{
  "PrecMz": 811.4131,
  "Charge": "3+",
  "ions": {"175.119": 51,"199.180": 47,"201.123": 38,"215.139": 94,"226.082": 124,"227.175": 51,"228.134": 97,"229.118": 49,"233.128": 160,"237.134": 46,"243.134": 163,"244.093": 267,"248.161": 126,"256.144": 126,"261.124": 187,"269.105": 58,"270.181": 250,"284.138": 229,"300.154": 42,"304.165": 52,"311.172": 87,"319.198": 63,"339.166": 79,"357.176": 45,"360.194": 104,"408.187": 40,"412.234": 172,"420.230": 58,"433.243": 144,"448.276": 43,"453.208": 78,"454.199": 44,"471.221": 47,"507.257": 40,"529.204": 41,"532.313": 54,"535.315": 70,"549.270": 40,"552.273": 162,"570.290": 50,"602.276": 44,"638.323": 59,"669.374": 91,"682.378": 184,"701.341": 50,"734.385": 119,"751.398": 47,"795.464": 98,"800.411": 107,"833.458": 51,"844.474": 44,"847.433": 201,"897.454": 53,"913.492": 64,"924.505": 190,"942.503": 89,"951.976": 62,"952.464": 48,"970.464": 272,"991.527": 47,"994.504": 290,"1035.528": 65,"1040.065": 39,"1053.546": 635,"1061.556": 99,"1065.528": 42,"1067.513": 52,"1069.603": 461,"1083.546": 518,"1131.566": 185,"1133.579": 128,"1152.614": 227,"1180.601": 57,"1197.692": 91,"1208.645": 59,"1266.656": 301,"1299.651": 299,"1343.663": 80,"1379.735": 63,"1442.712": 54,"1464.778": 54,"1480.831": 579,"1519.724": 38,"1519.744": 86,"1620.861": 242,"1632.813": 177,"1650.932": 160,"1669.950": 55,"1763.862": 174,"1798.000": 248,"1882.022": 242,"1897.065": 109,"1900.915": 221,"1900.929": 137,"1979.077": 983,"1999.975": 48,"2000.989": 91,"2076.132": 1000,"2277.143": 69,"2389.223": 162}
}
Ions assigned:
- y3, 420.230
- y4, 549.270
- y7, 847.433
- y8, 994.504
- y9, 1131.566
- y11, 1299.651
- y13, 1519.744
- y14, 1632.813
- y15, 1763.862
- y16, 1900.915
- y17, 1999.975
- b2, 270.181
- b3, 433.243
- b4, 532.313
- b5, 669.374
- b6, 800.411
- b7, 913.492
- b9, 1133.579
- y17 isotope, 2000.989
Sequence: [Carbamyl]-LLYVHMLGYPAHFGQLEC[Carbamidomethyl]LK
Reliability: moderate
Observed mass: 2431.217 Da

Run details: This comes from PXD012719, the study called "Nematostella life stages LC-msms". Source organism: Nematostella vectensis. Protease used: trypsin. Acquired on Q Exactive. Processing: isotope clusters collapsed and converted to charge 1; other peaks left as measured.